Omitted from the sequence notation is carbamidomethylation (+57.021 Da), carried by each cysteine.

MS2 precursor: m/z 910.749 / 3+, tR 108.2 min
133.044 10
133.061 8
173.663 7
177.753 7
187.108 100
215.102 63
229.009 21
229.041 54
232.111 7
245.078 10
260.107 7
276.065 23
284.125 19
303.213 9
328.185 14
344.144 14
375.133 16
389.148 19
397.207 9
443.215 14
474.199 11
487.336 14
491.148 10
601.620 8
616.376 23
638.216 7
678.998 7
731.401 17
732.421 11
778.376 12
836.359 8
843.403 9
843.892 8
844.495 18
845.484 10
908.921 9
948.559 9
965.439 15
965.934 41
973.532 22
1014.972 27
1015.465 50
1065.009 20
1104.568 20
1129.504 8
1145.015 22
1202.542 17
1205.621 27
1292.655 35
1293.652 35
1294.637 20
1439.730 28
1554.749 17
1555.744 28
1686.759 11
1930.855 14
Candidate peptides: {"DVLDCVVDEMDFSTMELDEALRK": "very strong"}
Modifications: only the fixed ones
Molecular formula: C114H184N28O43S3
Calculated mass: 2729.2234 Da
Order not fixed by the main ion series: D1-V2, C5-V6, D8-E9, A20-L21, R22-K23
Ion assignments:
a2	187.108
b2	215.102
y17^2+i	1015.465
y11+i	1293.652
y11	1292.655
y13+i	1555.744
y12	1439.730
y17^2	1014.972
y10	1205.621
int. DC	276.065
y5	616.376
y8	973.532
y9	1104.568
int. LDC	389.148
y7	844.495
y13	1554.749
y6	731.401
int. DCV	375.133
y16^2	965.439
b3	328.185
b4	443.215
int. VDE	344.144
y4	487.336
int. DCVV	474.199
C(cam) immonium	133.044
int. DE	245.078
int. DEMD	491.148
y14^2	843.403
y2	303.213
int. CV	260.107
int. CV-28	232.111

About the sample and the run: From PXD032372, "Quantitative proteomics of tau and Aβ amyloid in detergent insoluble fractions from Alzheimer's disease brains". Material from Homo sapiens was analysed. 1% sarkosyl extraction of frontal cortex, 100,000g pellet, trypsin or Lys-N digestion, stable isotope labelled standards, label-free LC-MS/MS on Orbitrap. Recorded for this sample: material: frontal cortex; clinical group: Alzheimer's disease. Proteolysis was carried out with trypsin. The fragmentation method was HCD, and the measurements were made on Orbitrap Eclipse.